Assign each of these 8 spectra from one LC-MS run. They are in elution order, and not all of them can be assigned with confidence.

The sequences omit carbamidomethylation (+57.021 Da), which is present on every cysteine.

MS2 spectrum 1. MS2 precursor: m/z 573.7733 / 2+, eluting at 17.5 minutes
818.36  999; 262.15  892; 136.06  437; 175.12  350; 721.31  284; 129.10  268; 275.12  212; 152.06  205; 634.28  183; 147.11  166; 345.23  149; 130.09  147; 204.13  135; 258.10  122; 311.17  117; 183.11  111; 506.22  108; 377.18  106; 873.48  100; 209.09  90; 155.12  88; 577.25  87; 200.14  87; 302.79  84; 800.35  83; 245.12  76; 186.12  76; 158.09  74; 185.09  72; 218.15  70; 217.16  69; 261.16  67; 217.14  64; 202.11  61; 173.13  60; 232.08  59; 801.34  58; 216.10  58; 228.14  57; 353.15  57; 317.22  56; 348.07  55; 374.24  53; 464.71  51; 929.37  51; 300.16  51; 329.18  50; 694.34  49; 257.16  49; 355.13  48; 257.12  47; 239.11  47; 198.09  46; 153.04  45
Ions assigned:
175.12 → y1 +R
262.15 → y2 +S
377.18 → y3 +D
506.22 → y4 +E
577.25 → y5 +A
634.28 → y6 +G
721.31 → y7 +S
818.36 → y8 +P
329.18 → b3 +LSQ
158.09 → y1-NH3
245.12 → y2-NH3
800.35 → y8-H2O
801.34 → y8-NH3
464.71 → y9-H2O(2+)
183.11 → b2-H2O
311.17 → b3-H2O
173.13 → a2
185.09 → int(PS)
198.09 → int(SQ-H2O)
216.10 → int(SQ)
Top candidate: LSQPSGAEDSR
Assignment confidence: 99%
Bonds covered: 8 of 10

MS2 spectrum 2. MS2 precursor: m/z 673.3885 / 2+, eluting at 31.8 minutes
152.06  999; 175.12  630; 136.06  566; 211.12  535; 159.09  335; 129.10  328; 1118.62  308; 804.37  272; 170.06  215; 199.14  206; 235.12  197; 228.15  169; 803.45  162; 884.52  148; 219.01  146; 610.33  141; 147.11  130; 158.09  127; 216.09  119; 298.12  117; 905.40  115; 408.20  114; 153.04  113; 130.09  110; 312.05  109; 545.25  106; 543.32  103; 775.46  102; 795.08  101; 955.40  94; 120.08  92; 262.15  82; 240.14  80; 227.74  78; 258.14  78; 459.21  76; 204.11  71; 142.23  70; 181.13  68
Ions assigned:
175.12 → y1 +R
543.32 → y5
884.52 → y8 +ELV
1118.62 → y10 +PH
228.15 → b2 +AR
803.45 → b7
158.09 → y1-NH3
211.12 → b2-NH3
775.46 → a7
Top candidate: ARPHELVPGTLR
Assignment confidence: 90%
Bonds covered: 4 of 11

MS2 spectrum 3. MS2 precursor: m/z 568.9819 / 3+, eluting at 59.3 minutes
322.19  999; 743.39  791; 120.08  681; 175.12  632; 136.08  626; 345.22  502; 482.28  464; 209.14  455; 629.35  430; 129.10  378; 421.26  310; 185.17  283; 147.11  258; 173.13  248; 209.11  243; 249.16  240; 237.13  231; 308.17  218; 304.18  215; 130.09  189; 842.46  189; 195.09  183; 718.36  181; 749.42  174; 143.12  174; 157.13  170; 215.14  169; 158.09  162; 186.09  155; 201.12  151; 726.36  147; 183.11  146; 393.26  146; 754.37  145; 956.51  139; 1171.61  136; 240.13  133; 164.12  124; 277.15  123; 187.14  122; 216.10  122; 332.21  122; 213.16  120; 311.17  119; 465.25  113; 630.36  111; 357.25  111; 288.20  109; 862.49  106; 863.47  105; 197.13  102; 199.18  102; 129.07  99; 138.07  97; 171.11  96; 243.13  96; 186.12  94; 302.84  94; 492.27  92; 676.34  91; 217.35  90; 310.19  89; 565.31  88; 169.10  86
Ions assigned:
175.12 → y1 +R
288.20 → y2 +L
345.22 → y3 +G
482.28 → y4 +H
629.35 → y5 +F
743.39 → y6 +N
842.46 → y7 +V
956.51 → y8 +N
1171.61 → y11 +SGA
322.19 → b3 +LAH
421.26 → b4 +V
749.42 → b8
863.47 → b9 +N
158.09 → y1-NH3
465.25 → y4-NH3
726.36 → y6-NH3
304.18 → b3-H2O
157.13 → a2
393.26 → a4
129.07 → int(GA)
143.12 → int(GL-CO)
171.11 → int(GL)
173.13 → int(LS-CO)
183.11 → int(LS-H2O)
185.17 → int(VL-CO)
186.09 → int(AN)
195.09 → int(HG)
201.12 → int(LS)
209.14 → int(HV-CO)
213.16 → int(VL)
216.10 → int(SGA)
237.13 → int(HV)
308.17 → int(AHV)
120.08 → imm. F
Top candidate: LAHVLSGANVNFHGLR
Assignment confidence: 99%
Bonds covered: 11 of 15

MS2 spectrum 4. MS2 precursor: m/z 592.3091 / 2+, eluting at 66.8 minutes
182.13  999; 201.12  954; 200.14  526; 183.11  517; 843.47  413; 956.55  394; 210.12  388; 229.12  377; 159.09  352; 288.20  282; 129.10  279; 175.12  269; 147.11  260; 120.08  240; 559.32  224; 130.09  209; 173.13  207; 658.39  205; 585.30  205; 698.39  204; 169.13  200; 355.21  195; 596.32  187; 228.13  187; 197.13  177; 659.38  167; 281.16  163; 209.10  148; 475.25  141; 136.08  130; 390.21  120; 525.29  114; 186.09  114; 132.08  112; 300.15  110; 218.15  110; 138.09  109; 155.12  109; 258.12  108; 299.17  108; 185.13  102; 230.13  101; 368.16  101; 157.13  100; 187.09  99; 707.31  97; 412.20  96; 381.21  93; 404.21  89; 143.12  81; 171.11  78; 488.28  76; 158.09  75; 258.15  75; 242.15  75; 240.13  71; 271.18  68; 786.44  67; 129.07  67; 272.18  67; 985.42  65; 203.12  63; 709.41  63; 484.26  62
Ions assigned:
147.11 → y1 +K
218.15 → y2 +A
355.21 → y3 +H
484.26 → y4 +E
585.30 → y5 +T
698.39 → y6 +I
229.12 → b2 +DL
300.15 → b3 +A
129.10 → y1-H2O
130.09 → y1-NH3
200.14 → y2-H2O
201.12 → a2
368.16 → int(TEH)
159.09 → imm. W
Top candidate: DLAWITEHAK
Assignment confidence: 99%
Bonds covered: 8 of 9

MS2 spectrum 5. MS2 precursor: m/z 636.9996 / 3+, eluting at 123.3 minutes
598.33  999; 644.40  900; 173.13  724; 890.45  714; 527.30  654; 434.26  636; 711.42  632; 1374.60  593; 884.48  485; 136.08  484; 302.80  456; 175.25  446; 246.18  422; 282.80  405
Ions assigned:
527.30 → y5
598.33 → y6 +A
711.42 → y7 +I
Top candidate: NPDIVVMDTNVIASAPPR
Assignment confidence: 60%
Other candidates: something unlisted [40%]

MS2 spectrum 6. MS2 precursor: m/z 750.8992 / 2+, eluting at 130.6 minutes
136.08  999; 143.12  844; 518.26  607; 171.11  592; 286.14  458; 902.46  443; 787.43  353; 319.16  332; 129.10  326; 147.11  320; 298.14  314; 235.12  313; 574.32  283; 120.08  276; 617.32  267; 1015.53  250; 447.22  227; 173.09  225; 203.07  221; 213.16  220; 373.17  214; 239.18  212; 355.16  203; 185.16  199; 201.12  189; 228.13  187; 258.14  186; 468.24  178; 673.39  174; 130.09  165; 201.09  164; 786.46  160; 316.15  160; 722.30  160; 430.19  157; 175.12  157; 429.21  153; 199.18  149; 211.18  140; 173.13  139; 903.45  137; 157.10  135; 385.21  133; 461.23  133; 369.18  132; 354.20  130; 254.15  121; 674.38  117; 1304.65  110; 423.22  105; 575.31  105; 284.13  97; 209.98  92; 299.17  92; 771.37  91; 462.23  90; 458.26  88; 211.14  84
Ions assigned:
147.11 → y1 +K
319.16 → y3 +GD
447.22 → y4 +Q
518.26 → y5 +A
617.32 → y6 +V
787.43 → y8 +GL
902.46 → y9 +D
1015.53 → y10 +L
171.11 → b2 +AV
286.14 → b3 +D
373.17 → b4 +S
771.37 → b8
129.10 → y1-H2O
130.09 → y1-NH3
429.21 → y4-H2O
430.19 → y4-NH3
385.21 → y8-H2O(2+)
355.16 → b4-H2O
468.24 → b5-H2O
143.12 → a2
258.14 → a3
173.13 → int(SL-CO)
185.16 → int(LV-CO)
201.12 → int(SL)
203.07 → int(DS)
213.16 → int(LV)
298.14 → int(DSL-H2O)
299.17 → int(VAQ)
316.15 → int(DSL)
Top candidate: AVDSLLDGLVAQGDK
Assignment confidence: 99%
Bonds covered: 12 of 14

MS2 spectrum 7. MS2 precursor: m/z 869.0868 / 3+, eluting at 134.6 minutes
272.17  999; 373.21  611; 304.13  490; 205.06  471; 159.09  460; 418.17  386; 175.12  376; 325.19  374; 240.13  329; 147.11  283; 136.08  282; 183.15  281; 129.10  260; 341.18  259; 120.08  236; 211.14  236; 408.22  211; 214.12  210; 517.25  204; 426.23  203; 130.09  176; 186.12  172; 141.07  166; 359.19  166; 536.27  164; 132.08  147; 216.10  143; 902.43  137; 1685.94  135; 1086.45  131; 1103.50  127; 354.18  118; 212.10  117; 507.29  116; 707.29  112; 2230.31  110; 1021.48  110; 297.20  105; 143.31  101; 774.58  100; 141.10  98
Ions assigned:
147.11 → y1 +K
373.21 → y3 +PE
536.27 → y4 +Y
902.43 → y7 +HTQ
1103.50 → y9 +SN
205.06 → b2 +M(ox)G
304.13 → b3 +V
418.17 → b4 +N
517.25 → b5 +V
129.10 → y1-H2O
130.09 → y1-NH3
141.07 → b2-CH4SO
240.13 → b3-CH4SO
354.18 → b4-CH4SO
183.15 → int(PL-CO)
186.12 → int(VN-CO)
211.14 → int(PL)
214.12 → int(VN)
216.10 → int(NT)
325.19 → int(PLN)
426.23 → int(PLNT)
120.08 → imm. F
136.08 → imm. Y
159.09 → imm. W
Top candidate: M(ox)GVNVWPLNTVQFSNHTQYPEK
Assignment confidence: 90%
Bonds covered: 9 of 21

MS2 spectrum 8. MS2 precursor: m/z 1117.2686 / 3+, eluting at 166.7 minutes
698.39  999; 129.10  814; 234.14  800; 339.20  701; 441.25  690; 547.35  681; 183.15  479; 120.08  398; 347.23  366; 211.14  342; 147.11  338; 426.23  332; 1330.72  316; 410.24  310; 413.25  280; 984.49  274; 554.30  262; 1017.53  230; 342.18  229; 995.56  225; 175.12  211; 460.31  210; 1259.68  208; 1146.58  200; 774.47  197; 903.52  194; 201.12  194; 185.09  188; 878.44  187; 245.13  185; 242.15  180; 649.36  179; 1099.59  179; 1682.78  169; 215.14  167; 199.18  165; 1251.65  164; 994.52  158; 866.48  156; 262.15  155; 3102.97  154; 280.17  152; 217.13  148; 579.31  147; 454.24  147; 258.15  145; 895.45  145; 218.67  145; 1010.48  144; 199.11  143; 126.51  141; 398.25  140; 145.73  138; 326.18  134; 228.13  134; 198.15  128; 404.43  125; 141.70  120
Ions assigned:
147.11 → y1 +K
234.14 → y2 +S
347.23 → y3 +I
460.31 → y4 +L
547.35 → y5 +S
774.47 → y7 +NL
903.52 → y8 +E
1146.58 → y10 +EN
1259.68 → y11 +L
1330.72 → y12 +A
258.15 → b2 +KE
698.39 → b6
995.56 → b9 +PTV
1251.65 → b12 +QGA
129.10 → y1-H2O
242.15 → int(GAL)
339.20 → int(PLQ)
342.18 → int(PPF)
410.24 → int(PLQA)
426.23 → int(PTVQ)
441.25 → int(PPFV)
554.30 → int(PTVQGA)
120.08 → imm. F
Top candidate: KEPPFVPTVQGALTTDPLQALENENLSLISK
Assignment confidence: 90%
Bonds covered: 14 of 30

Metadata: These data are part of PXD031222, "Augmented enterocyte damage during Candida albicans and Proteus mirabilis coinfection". Organisms in this study: Candida albicans and Proteus mirabilis HI4320. The study asks why coinfection of enterocytes with Candida albicans and Proteus mirabilis causes more host cell damage than either microbe alone. For proteomics, P. mirabilis was grown in plain cell culture medium (KBM) or in Candida-conditioned KBM (CCM) for 5 h. Bacterial pellets (proteome) and supernatants (secretome) were analysed to compare hemolysin HpmA abundance. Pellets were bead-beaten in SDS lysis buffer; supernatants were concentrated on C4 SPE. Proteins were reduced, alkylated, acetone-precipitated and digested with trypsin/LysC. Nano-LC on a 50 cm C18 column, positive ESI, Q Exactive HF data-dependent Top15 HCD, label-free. Sample details: strain: HI4320; medium: KBM cell culture medium; treatment: none (unconditioned medium); time: 5 h. The sample was digested using trypsin. For these measurements the instrument was Q Exactive HF.